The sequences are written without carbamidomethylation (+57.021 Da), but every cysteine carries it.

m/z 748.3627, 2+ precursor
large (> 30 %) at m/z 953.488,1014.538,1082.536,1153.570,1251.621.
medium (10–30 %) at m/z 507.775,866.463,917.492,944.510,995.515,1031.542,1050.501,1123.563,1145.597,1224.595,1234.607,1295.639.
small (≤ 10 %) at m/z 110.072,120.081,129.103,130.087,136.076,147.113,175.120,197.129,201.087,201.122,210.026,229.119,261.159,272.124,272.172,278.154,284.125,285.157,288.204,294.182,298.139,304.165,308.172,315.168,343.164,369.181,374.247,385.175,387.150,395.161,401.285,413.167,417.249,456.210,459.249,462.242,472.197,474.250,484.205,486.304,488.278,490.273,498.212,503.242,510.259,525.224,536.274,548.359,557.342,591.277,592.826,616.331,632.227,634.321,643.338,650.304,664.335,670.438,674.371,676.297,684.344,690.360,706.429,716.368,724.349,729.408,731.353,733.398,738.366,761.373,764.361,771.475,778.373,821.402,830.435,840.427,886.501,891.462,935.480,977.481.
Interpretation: AEAAAESCSAFILR - 90%
Modifications: only the fixed ones; Calculated mass: 1494.7137 Da; Matched intensity: 38%; Bond coverage: 11 of 13; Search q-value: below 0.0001; Order not fixed by the main ion series: A1-E2, S9-A10
Ion assignments: 120.081 [imm F], 175.120 [y1], 201.087 [b2], 272.124 [b3], 288.204 [y2], 315.168 [a4], 343.164 [b4], 374.247 [int(FIL)], 401.285 [y3], 525.224 [b6-H2O], 548.359 [y4], 706.429 [y6], 866.463 [y7], 935.480 [y8-H2O], 953.488 [y8], 1082.536 [y9], 1153.570 [y10], 1224.595 [y11], 1295.639 [y12]

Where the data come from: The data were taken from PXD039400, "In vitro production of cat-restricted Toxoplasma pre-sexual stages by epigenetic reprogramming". The study's record names Homo sapiens and Toxoplasma gondii RH. Sample details: strain: RH AP2XII-1 mAID / AP2XI-2 mAID; material: infected human foreskin fibroblast cells; genotype: AP2XII-1 and AP2XI-2 conditional double knockdown (auxin-inducible degron); treatment: indole-3-acetic acid (AP2 depletion); time: 48 h; medium: DMEM with 10% fetal bovine serum. The peptides result from digestion with trypsin. Mass spectrometer used: Q Exactive HF.